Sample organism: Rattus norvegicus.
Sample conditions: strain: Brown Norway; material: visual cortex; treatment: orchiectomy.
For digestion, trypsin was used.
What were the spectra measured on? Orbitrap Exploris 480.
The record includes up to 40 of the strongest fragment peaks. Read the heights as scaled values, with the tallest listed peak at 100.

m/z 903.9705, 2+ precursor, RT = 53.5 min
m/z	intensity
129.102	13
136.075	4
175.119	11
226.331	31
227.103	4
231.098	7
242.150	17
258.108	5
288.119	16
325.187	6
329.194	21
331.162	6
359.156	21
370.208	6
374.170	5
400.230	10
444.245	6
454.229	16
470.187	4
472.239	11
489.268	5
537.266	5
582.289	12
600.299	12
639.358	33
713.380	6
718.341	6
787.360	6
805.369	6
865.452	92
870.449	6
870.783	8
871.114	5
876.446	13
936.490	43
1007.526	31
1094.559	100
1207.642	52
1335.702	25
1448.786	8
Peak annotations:
175.119  y1
227.103  int PE
231.098  b2
242.150  int LQ
258.108  int EGA
288.119  b3
329.194  y3
331.162  a4
359.156  b4
370.208  int GALQ
400.230  y4
444.245  a5
454.229  b5-H2O
472.239  b5
537.266  int PEPAAA
582.289  b6-H2O
600.299  b6
639.358  y7
713.380  b7
865.452  y9
936.490  y10
1007.526  y11
1094.559  y12
1207.642  y13
1335.702  y14
1448.786  y15
Call: TEGALQISAAPEPAAAPGR - 99%
Chemical formula: C77H127N23O27 | Monoisotopic mass: 1805.9272 Da | Precursor mass error: -0.4 ppm | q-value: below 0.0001 | Observed mass: 1805.926 Da